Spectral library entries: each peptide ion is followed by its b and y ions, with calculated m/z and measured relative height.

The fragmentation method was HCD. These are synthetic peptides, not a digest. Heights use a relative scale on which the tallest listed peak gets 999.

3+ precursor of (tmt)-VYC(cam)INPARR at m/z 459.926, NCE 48
175.119 809 y1
250.159 110 y4++
307.180 30 y5++
329.239 999 b1
402.257 20 y3
492.302 529 b2
499.310 60 y4
652.333 120 b3

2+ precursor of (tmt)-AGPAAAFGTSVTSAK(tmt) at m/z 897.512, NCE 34
301.207 929 b1
358.229 679 b2
376.276 909 y1
447.313 440 y2
455.282 80 b3
526.319 639 b4
534.345 569 y3
597.356 999 b5
635.393 659 y4
668.393 799 b6
718.901 50 y13++
734.461 180 y5
747.412 50 y14++
815.461 390 b7
821.493 330 y6
872.483 170 b8
922.541 150 y7
973.530 140 b9
979.562 460 y8
1060.562 130 b10
1126.631 360 y9
1159.631 80 b11
1197.668 260 y10
1260.679 80 b12
1268.705 130 y11
1339.742 30 y12
1347.711 60 b13
1418.748 50 b14
1436.795 120 y13
1493.816 130 y14

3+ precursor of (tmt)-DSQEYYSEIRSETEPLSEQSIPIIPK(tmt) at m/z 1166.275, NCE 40
237.168 10 y2++
345.197 180 b1
376.276 190 y1
432.229 40 b2
473.328 999 y2
560.288 60 b3
586.413 120 y3
689.330 140 b4
750.862 20 b10++
796.549 140 y5
852.394 80 b5
858.899 30 b12++
909.423 10 b13++
973.944 170 b14++
1015.457 60 b6
1022.471 40 b15++
1079.013 50 b16++
1102.489 50 b7
1122.529 40 b17++
1187.050 90 b18++
1231.532 70 b8
1251.079 70 b19++
1294.595 100 b20++
1344.616 30 b9
1351.138 20 b21++
1500.717 20 b10

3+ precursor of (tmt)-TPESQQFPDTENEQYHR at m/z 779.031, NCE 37
175.119 490 y1
312.178 130 y2
331.218 999 b1
428.271 10 b2
475.241 110 y3
557.313 879 b3
603.300 170 y4
644.345 450 b4
732.342 80 y5
772.404 410 b5
846.385 140 y6
900.462 210 b6
975.428 60 y7
1047.531 20 b7
1076.476 220 y8
1191.503 110 y9
1288.555 230 y10
1435.624 20 y11

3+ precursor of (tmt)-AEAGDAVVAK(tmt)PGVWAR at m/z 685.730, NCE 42
175.119 769 y1
246.156 110 y2
301.207 420 b1
430.250 509 b2
432.235 120 y3
501.287 190 b3
521.822 60 y7++
531.304 40 y4
557.340 100 y8++
558.308 120 b4
588.325 70 y5
606.874 90 y9++
656.409 30 y10++
673.335 999 b5
685.378 709 y6
685.906 220 b10++
691.927 150 y11++
744.373 609 b6
749.441 20 y12++
762.943 70 b12++
777.951 20 y13++
812.477 30 b13++
813.470 50 y14++
843.441 330 b7
877.991 20 y15++
905.517 10 b14++
941.035 30 b15++
942.509 160 b8
1013.547 90 b9
1042.636 60 y7
1113.673 150 y8
1212.741 140 y9
1311.810 40 y10
1382.847 40 y11
1497.874 20 y12
1554.895 30 y13
1625.932 10 y14